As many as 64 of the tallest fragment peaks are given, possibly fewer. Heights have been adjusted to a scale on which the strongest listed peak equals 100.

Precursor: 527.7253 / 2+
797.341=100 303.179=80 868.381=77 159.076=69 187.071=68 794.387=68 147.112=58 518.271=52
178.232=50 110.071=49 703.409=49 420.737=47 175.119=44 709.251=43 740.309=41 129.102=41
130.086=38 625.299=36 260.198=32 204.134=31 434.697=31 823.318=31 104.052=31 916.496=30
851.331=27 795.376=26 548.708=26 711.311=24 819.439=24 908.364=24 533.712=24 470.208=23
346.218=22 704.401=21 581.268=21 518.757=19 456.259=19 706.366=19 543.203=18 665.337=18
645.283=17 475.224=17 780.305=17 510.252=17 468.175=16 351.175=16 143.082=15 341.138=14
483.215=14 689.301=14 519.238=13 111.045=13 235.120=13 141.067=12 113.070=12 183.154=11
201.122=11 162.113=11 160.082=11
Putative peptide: DAAGDAADAAGK plus a sodium ion in place of a proton (+21.982 Da), site not determined
Conf.: highly likely, 90%
Protein match: Uncharacterized protein (I4F81_008190, A0ACC3C6P9)
Peak annotations: 147.11 = y1, 204.13 = y2, 483.22 = y5, 625.30 = y7, 740.31 = y8, 797.34 = y9, 868.38 = y10, 434.70 = y10++, 470.21 = y11++, 187.07 = b2, 709.25 = b8, 129.10 = y1-H2O, 130.09 = y1-NH3, 780.31 = y9-NH3, 159.08 = a2

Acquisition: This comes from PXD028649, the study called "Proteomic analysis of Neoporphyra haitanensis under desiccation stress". Sample: Pyropia haitanensis. Recorded for this sample: material: thalli; treatment: hydrated (control). Protease: trypsin. Spectra were acquired by HCD fragmentation; the instrument was Orbitrap Fusion Lumos.